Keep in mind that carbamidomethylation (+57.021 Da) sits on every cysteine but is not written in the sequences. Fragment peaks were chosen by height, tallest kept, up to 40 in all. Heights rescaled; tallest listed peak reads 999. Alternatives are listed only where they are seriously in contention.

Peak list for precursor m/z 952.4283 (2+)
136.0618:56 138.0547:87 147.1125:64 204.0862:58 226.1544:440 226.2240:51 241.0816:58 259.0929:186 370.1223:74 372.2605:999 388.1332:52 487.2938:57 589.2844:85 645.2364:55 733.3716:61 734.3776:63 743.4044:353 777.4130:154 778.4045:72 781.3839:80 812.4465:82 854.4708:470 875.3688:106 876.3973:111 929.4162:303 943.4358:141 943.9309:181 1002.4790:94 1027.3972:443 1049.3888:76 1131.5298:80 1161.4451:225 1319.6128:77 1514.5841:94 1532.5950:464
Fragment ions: 147.1125 [y1+], 226.1544 [int(PK)], 241.0816 [b2-H2O+], 259.0929 [b2+], 370.1223 [b3-H2O+], 372.2605 [y3+], 388.1332 [b3+], 487.2938 [y4+], 645.2364 [b5+], 743.4044 [y8+], 943.4358 [parent-H2O++], 943.9309 [parent-H2O++ M+1], 1002.4790 [y11+], 1131.5298 [y12+], 1161.4451 [b10+], 1514.5841 [b15-H2O+], 1532.5950 [b15+]
Match: EEEEQKESGDGAAGDPKK - 0.99
Modified residues: none; Theoretical neutral mass: 1902.8443 Da; Bonds covered: 9 of 17; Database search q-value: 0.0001; From protein: PDGFA associated protein 1 (PDAP1, F7BKG0); Protein positions: 46-63; Precursor neutral mass: 1902.842 Da; Order not fixed by the main ion series: E4-Q5, S8-D10, G11-G14, P16-K17

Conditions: Organisms in this study: Macaca mulatta and Rattus norvegicus. Sample details: material: dorsolateral prefrontal cortex; time: 7 years of age; age group: young; extract: heat-stable fraction, TiO2 phosphopeptide enrichment. The peptides result from digestion with trypsin. Run on Q Exactive.